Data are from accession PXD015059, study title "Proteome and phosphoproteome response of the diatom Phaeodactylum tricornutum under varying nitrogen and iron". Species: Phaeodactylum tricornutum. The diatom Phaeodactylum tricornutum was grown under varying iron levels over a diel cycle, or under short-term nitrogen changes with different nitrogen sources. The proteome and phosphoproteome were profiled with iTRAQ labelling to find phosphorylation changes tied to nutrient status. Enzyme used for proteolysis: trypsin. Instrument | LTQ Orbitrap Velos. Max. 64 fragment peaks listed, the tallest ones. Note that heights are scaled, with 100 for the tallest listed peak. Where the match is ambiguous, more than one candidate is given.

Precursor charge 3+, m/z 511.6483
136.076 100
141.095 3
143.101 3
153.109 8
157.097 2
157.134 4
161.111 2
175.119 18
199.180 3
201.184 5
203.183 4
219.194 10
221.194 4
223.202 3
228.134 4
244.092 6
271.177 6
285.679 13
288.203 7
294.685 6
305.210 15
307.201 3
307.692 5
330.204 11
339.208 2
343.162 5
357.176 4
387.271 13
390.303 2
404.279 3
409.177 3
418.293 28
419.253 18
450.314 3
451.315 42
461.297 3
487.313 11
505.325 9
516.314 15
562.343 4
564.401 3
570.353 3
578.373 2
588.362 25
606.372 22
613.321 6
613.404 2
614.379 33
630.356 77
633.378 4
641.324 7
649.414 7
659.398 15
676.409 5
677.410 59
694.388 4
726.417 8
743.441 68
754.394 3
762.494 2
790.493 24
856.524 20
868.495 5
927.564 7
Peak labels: 175.119 = y1 +R, 288.203 = y2 +L, 387.271 = y3 +V, 516.314 = y4 +E, 630.356 = y5 +N, 743.441 = y6 +L, 856.524 = y7 +I, 927.564 = y8 +A, 418.293 = b1 +(itraq8)-I, 505.325 = b2 +S, 606.372 = b3 +T, 677.410 = b4 +A, 790.493 = b5 +I, 271.177 = y2-NH3, 726.417 = y6-NH3, 487.313 = b2-H2O, 588.362 = b3-H2O, 659.398 = b4-H2O, 390.303 = a1, 649.414 = a4, 228.134 = int. LN, 244.092 = int. NE, 343.162 = int. NEV, 357.176 = int. LNE, 305.210 = cleaved tag
Rank 1: (itraq8)-ISTAILNEVLR
Match confidence: secure
Modified residues: an iTRAQ 8-plex tag on the N-terminus
Share of listed intensity explained: 58%
Protein's organism: Phaeodactylum tricornutum